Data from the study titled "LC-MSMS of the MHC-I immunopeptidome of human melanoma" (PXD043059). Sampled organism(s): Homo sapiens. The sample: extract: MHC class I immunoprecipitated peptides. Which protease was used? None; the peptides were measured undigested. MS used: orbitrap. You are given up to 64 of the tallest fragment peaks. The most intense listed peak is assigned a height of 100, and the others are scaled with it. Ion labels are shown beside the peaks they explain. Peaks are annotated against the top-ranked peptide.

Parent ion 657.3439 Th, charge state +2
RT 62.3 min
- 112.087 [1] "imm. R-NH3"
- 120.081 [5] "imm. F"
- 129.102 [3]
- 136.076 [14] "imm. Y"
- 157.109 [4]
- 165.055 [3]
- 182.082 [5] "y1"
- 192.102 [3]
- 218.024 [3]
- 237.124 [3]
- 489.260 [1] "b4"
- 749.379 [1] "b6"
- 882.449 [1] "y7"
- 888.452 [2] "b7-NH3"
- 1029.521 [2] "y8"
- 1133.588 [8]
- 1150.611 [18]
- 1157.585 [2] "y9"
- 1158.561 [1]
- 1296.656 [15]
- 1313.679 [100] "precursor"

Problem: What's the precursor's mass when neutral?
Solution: Result 1312.673 Da; calc: (m/z − 1.00728) × 2.

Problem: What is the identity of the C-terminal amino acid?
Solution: Tyrosine, i.e. Y.

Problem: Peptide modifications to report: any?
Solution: Negative.

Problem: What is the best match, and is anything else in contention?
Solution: RQFGPYRLNY
Confidence: 99%
Runners-up: none

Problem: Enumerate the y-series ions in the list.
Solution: y1, y7, y8 and y9.